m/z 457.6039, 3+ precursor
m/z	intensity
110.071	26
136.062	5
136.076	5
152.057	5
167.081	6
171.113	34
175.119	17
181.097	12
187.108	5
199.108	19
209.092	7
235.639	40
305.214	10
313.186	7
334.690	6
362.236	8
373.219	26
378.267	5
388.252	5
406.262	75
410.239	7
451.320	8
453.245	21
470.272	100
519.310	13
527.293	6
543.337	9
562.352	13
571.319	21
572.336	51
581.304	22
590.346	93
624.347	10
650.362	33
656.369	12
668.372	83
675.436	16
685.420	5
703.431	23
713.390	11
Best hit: (tmtpro)-TPSLPTPPTR
Assignment confidence: secure
Also possible: none found
Monoisotopic mass: 1369.7890 Da
Mass error: +0.6 ppm
Order not shown by the fragments: P2-S3, P8-T9
Peak identities: 171.113: int(PT-CO) | 175.119: y1 | 181.097: int(PT-H2O) | 199.108: int(PT) | 235.639: y4++ | 305.214: whole tag | 334.690: y6++ | 373.219: y3 | 378.267: a1 | 406.262: b1 | 453.245: y4-NH3 | 470.272: y4 | 562.352: a3 | 571.319: y5 | 572.336: b3-H2O | 590.346: b3 | 650.362: y6-H2O | 668.372: y6 | 675.436: a4 | 685.420: b4-H2O | 703.431: b4

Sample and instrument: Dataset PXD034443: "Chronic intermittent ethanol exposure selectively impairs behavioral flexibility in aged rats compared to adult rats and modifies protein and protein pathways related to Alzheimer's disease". The sample under study is from Rattus norvegicus. The sample: material: hippocampus; time: young adult (8 weeks old at start); extract: phosphopeptide enrichment; tmt mix: ethanol gavage and water gavage rats; fraction: 10. Proteins were proteolysed with trypsin. Data were collected on Q Exactive HF.